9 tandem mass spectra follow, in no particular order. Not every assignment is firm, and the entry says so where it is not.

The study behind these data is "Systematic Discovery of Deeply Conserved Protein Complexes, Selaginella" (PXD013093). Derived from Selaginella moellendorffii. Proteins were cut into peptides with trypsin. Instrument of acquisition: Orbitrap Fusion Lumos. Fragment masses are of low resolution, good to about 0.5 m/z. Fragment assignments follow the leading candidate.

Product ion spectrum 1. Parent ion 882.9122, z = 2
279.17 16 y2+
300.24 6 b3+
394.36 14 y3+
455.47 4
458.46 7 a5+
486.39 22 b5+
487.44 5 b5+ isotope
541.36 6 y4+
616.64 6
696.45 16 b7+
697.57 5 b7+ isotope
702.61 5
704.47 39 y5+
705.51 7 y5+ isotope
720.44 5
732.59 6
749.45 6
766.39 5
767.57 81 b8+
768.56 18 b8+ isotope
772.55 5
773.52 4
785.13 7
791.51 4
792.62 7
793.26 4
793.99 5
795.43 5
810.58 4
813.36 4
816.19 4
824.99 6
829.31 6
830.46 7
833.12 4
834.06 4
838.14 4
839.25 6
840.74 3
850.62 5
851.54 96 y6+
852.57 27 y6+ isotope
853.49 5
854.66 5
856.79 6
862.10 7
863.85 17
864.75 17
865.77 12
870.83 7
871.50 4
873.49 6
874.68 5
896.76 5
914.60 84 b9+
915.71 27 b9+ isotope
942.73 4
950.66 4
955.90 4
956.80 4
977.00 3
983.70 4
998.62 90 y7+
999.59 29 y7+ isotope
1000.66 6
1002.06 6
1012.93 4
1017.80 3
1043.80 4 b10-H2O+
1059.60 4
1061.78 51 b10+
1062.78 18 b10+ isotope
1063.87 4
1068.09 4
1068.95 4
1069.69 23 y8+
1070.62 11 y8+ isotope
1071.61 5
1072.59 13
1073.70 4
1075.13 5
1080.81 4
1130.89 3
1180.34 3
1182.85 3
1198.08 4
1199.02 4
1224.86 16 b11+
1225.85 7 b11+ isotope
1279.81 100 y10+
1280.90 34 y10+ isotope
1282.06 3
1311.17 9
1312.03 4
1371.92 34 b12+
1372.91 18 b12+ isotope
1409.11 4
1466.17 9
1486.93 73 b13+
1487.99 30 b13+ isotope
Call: DLAGEPLAFFYFDPY 99%
Chemical formula: C88H113N15O24 | Calculated monoisotopic mass: 1763.8083 Da | Precursor mass error: +0.9 ppm

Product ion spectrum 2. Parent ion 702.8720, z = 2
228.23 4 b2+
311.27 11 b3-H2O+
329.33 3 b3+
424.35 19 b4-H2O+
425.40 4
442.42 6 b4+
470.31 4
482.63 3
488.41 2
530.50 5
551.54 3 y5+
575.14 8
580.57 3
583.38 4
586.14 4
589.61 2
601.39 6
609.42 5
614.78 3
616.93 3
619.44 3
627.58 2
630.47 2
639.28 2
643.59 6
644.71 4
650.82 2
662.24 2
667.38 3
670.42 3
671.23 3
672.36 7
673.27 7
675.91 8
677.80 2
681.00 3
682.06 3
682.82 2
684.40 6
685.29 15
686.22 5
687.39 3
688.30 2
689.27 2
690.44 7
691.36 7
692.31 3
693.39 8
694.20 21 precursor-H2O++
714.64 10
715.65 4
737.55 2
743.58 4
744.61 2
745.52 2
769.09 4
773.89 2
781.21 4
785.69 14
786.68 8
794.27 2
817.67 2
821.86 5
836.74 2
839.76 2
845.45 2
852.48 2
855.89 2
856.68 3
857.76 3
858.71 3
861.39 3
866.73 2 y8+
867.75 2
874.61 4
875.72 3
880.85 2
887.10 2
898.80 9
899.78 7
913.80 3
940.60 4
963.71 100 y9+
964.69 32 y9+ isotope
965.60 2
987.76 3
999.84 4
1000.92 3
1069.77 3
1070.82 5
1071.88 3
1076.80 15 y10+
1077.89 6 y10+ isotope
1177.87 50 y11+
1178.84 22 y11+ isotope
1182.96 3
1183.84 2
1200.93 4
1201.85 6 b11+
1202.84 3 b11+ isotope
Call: NITLPESVEAFGK 99%
Chemical formula: C63H101N15O21 | Calculated monoisotopic mass: 1403.7296 Da | Precursor mass error: -0.1 ppm

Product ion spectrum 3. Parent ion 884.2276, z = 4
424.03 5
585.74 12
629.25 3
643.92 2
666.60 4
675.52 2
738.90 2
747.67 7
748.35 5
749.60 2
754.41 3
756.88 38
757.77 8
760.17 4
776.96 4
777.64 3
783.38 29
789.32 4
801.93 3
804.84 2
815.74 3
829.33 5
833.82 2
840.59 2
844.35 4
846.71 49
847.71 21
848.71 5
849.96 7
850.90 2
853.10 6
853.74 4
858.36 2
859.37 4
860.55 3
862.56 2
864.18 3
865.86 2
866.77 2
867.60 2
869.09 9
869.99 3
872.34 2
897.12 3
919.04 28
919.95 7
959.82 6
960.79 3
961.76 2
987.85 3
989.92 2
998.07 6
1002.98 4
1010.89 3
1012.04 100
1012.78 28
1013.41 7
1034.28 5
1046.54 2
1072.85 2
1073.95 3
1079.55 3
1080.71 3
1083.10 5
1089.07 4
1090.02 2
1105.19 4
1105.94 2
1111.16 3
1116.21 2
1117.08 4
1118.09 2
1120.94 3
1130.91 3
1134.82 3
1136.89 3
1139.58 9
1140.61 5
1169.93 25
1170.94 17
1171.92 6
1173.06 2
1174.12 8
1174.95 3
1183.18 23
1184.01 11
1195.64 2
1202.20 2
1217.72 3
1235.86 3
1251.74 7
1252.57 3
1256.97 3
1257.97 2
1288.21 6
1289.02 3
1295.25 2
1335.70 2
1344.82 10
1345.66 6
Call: none found

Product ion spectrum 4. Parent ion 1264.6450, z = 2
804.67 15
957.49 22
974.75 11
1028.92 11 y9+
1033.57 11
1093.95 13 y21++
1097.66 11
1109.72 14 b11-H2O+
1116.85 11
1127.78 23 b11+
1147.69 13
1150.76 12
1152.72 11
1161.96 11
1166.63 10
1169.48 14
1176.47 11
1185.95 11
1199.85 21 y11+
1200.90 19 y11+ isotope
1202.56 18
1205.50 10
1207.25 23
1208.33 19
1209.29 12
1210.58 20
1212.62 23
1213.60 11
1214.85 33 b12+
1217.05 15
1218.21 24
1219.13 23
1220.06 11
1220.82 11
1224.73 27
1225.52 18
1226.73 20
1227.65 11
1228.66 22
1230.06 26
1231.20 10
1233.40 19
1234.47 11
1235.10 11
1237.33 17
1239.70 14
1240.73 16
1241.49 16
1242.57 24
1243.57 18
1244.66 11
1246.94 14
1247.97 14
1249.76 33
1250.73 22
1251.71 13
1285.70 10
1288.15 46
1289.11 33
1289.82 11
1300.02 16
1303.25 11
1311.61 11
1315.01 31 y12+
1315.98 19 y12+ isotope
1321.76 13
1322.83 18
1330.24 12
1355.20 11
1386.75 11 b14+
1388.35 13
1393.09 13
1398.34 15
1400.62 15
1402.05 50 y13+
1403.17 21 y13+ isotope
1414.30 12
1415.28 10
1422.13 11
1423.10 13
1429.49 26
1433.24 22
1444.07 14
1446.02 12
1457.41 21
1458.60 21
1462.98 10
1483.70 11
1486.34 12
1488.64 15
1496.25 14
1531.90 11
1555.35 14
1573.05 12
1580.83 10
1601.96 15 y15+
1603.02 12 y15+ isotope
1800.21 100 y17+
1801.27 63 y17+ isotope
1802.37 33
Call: NDLSGEIPTSISN(+0.98)GNALQLIDLSR 55%; or NDLSGEIPTSISNGN(+0.98)ALQLIDLSR 5%
Too few site-determining ions to place the modification firmly.

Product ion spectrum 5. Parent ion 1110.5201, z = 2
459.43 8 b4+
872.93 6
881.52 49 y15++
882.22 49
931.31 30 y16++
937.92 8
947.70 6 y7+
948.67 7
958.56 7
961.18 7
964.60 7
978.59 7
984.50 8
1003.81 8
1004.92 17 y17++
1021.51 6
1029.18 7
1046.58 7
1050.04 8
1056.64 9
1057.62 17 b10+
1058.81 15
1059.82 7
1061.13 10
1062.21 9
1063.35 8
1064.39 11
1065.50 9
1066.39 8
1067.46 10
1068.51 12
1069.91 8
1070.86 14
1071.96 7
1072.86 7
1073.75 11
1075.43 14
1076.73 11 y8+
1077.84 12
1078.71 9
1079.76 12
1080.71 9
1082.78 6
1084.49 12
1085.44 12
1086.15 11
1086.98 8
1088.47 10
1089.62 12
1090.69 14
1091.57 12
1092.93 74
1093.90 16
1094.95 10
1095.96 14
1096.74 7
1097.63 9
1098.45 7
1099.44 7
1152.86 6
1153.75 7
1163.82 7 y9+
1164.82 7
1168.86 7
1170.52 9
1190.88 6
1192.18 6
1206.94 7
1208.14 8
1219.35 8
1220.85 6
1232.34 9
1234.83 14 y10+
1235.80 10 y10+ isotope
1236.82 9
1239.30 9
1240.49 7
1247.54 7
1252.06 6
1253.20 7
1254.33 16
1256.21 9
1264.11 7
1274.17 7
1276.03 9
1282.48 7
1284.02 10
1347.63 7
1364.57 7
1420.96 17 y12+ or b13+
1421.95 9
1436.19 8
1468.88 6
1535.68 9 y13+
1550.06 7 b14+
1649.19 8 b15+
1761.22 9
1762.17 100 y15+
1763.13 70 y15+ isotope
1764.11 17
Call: LVFVPEN(+0.98)GEASEFEVYDFK 70%

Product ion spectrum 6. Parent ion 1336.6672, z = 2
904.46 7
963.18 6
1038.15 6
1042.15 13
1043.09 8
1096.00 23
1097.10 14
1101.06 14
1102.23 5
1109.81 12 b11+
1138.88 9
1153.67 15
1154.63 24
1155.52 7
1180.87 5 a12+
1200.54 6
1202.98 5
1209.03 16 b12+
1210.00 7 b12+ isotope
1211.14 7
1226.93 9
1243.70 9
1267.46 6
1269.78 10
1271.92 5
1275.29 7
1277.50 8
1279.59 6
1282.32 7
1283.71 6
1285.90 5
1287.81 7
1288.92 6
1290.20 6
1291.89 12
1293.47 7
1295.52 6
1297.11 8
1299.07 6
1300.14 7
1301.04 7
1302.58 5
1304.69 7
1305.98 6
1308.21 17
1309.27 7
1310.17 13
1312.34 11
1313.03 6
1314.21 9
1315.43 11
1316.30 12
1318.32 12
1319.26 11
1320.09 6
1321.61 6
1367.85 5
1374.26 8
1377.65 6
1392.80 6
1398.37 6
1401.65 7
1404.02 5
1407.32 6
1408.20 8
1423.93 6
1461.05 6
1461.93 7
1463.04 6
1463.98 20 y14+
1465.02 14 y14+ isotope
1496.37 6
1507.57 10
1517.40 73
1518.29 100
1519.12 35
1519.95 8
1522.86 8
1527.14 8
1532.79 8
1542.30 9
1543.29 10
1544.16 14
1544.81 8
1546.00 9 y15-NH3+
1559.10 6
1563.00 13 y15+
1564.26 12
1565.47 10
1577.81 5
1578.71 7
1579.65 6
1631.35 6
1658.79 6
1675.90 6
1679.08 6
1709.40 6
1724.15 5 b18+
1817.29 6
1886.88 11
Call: LHGGSPANFLDVGGNASENQVIEAFK as its M+1 isotope 50%

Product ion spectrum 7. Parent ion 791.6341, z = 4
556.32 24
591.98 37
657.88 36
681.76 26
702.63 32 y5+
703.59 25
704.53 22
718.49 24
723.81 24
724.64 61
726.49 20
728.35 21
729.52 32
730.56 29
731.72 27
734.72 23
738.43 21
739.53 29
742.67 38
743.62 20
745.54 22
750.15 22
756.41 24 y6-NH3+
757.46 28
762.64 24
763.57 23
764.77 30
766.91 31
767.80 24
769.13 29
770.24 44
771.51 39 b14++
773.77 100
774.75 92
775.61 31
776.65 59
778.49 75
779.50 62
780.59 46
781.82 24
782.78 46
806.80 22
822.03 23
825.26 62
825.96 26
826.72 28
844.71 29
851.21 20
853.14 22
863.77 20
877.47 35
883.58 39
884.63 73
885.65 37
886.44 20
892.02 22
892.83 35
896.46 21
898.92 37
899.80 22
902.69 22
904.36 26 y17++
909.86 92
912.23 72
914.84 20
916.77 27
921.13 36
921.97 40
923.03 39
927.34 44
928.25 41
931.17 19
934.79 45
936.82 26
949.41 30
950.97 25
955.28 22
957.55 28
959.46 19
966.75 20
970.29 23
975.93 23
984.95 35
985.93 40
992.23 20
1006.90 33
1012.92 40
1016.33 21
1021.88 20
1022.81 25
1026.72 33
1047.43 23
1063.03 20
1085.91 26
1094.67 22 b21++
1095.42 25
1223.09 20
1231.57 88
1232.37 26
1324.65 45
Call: SQGLEAEFHQLDVSSSQSVSAMAAWLQQK as its M+1 isotope 40%; or SQ(+0.98)GLEAEFHQLDVSSSQSVSAMAAWLQQK 35%; or SQGLEAEFHQ(+0.98)LDVSSSQSVSAMAAWLQQK 10%

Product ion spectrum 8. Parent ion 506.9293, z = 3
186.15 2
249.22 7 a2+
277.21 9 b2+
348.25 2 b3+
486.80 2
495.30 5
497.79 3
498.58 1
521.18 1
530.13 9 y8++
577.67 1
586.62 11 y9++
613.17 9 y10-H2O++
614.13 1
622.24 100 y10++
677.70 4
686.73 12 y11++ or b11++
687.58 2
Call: FEALGWHTIW(+31.99)VK 30%; or FEALGW(+31.99)HTIWVK 10%
Too few site-determining ions to place the modification firmly.

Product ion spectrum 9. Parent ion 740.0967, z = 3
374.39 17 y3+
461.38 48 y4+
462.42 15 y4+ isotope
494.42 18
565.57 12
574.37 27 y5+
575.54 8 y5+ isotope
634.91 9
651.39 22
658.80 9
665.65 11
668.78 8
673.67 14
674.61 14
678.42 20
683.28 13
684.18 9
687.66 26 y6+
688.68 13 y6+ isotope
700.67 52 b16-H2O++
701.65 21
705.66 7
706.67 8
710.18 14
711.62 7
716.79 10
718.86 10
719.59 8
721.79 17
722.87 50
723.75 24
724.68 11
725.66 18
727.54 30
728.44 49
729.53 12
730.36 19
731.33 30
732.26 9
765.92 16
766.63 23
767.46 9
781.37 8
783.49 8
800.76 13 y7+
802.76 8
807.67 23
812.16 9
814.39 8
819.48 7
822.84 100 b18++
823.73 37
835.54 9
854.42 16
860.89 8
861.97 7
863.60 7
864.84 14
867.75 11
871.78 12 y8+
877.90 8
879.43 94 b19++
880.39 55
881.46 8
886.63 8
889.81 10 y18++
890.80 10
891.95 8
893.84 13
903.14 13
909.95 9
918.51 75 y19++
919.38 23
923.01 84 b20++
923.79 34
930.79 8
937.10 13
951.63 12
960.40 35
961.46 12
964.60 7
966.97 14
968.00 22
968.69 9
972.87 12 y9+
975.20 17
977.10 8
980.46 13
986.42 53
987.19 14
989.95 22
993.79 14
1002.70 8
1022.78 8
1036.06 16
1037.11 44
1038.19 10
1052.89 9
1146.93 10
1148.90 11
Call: VAVIGGGFMGSGIVTALILSNIK as its M+1 isotope 99%
Chemical formula: C101H173N25O28S | Calculated monoisotopic mass: 2216.2603 Da